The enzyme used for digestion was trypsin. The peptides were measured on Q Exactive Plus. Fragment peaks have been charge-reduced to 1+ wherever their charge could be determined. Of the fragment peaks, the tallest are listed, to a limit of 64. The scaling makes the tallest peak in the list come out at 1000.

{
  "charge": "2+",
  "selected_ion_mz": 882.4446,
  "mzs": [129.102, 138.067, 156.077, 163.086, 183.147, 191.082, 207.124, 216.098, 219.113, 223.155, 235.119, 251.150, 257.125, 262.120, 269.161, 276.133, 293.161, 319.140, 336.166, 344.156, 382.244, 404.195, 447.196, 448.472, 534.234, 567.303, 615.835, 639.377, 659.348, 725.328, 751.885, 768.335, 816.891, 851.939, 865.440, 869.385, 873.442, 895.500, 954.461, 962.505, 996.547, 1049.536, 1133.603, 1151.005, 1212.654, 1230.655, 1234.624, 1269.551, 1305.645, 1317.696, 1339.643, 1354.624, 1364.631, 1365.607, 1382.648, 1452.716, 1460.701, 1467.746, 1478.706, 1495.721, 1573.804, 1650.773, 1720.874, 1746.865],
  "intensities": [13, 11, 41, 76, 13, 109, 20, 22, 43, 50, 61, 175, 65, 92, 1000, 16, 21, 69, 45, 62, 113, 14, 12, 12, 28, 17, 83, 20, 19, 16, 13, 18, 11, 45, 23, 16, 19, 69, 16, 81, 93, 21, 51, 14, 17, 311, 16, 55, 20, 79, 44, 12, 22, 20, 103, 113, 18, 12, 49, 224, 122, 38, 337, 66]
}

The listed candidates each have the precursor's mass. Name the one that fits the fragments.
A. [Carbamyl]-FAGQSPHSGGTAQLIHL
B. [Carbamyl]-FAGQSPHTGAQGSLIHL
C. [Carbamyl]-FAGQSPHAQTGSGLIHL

Result: B, [Carbamyl]-FAGQSPHTGAQGSLIHL. The b and y ion matches total 21 for A, 24 for B and 22 for C.

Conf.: 85%
Identified fragments: 163.086 -> a1, 191.082 -> b1, 207.124 -> internal-PH-CO, 216.098 -> internal-QS, 235.119 -> internal-PH, 251.150 -> y2-H2O, 257.125 -> internal-AGQ, 262.120 -> b2, 269.161 -> y2, 319.140 -> b3, 336.166 -> internal-PHT, 344.156 -> internal-AGQS, 382.244 -> y3, 447.196 -> b4, 534.234 -> b5, 567.303 -> y11++, 615.835 -> y12++, 639.377 -> y6, 659.348 -> y13++, 751.885 -> y15++, 768.335 -> b7, 816.891 -> b16++, 869.385 -> b8, 873.442 -> precursor-H2O++, 895.500 -> y9, 996.547 -> y10, 1133.603 -> y11, 1212.654 -> y12-H2O, 1230.655 -> y12, 1269.551 -> b13, 1317.696 -> y13, 1364.631 -> b14-H2O, 1365.607 -> b14-NH3, 1382.648 -> b14, 1478.706 -> b15-NH3, 1495.721 -> b15, 1573.804 -> y16